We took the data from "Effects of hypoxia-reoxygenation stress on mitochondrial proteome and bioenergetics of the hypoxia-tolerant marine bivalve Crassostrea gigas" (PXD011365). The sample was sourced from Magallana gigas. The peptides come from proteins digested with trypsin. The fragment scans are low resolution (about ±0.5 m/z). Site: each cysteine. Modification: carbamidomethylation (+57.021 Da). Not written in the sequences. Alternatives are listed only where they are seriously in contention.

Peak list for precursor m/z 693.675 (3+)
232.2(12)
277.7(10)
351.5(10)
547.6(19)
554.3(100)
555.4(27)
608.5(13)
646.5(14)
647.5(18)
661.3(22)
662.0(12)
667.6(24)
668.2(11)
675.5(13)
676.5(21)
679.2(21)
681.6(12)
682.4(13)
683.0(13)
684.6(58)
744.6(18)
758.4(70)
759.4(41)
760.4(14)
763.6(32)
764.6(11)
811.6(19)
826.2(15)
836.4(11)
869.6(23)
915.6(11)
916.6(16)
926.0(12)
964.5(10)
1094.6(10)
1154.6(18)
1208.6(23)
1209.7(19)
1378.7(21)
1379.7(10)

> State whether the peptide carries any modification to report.
No reportable modification.

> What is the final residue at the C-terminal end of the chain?
The residue is histidine (H).

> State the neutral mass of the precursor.
Neutral mass: 2078.003 Da; formula: (m/z − 1.00728) × 3.

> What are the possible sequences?
DLLSYMLQDELGFPVTTH
Chance of being right: 0.99
Close rivals: none close

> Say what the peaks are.
277.7 y5²⁺, 351.5 y6²⁺, 554.3 y5, 555.4 y5 13C, 661.3 b11²⁺, 679.2 y12²⁺, 744.6 y13²⁺, 758.4 y7, 759.4 y7 13C, 763.6 b13²⁺, 826.2 y14²⁺, 836.4 b7, 869.6 y15²⁺, 926.0 y16²⁺, 964.5 b8, 1208.6 b10, 1209.7 b10 13C, 1378.7 b12, 1379.7 b12 13C

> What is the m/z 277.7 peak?
m/z 277.7 is assigned as y5²⁺, that is, the last 5 residues (PVTTH), charge 2+.

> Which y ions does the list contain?
y5, y6, y7, y12, y13, y14, y15 and y16.

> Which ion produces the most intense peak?
m/z: 554.3 | Ion: y5 | Description: the last 5 residues (PVTTH), charge 1+